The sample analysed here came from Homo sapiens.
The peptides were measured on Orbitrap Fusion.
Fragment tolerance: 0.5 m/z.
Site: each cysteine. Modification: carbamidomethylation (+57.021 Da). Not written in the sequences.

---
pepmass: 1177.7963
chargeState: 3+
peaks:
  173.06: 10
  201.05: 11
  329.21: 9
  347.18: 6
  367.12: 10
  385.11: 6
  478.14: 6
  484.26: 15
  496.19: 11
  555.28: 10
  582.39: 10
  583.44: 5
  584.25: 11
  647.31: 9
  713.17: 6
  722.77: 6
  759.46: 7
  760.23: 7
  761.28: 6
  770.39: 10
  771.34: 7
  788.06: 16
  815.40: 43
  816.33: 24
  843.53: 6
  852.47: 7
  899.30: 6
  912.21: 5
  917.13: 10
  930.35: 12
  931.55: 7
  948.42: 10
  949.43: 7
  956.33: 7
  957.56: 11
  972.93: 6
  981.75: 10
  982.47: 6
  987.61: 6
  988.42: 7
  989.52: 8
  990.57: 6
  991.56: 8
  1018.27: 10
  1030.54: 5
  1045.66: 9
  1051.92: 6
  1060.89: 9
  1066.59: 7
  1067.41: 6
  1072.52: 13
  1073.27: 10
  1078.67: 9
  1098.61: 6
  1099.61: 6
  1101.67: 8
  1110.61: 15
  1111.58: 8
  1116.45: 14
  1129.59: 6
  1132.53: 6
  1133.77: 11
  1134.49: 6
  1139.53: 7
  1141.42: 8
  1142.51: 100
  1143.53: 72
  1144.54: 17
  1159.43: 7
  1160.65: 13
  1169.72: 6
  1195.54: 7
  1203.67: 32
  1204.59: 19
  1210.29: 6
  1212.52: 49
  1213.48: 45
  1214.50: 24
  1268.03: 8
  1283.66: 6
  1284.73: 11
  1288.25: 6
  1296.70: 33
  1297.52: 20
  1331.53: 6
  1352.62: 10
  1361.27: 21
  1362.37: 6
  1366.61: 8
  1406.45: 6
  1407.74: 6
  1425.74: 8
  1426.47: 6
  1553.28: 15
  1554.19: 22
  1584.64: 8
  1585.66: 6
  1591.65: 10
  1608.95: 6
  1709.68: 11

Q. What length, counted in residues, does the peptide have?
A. 32 residues long.

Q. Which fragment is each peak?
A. a2 = 173.06; b2 = 201.05; b3 or y3-H2O = 329.21; y3 = 347.18; y4 = 484.26; y5 = 555.28; b6-H3PO4 = 584.25; b7-H3PO4 = 713.17; y14^2 = 759.46; y15^2 = 788.06; y7 = 815.40; y7 isotope = 816.33; y16^2 = 852.47; b9-H3PO4 = 899.30; y17^2 = 917.13; y8 or b17-H3PO4^2 = 930.35; y18^2 = 981.75; y9 or y19^2 = 1045.66; b20-H3PO4^2 = 1051.92; y20-H2O^2 = 1101.67; y20^2 = 1110.61; y10 = 1116.45; b22-H3PO4^2 = 1159.43; y22^2 = 1203.67; y23^2 = 1268.03; y24^2 = 1296.70; y12 = 1331.53; y25^2 = 1361.27; y26^2 = 1425.74; y29-H3PO4^2 = 1553.28

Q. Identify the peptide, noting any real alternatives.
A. AEQGS[+79.9663]EEEGEGEEEEEEGGESKADDPYAHLSK (0.99)

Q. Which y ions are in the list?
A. y3, y4, y5, y7, y10, y12, y14, y15, y16, y17, y18, y20, y22, y23, y24, y25 and y26.

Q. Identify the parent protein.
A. ATP-binding cassette sub-family F member 1 (ABCF1, Q8NE71), residues 224 to 255.

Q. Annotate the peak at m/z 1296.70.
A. m/z 1296.70: y24^2, the last 24 residues (GEGEEEEEEGGESKADDPYAHLSK), charge 2+.

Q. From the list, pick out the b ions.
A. b2.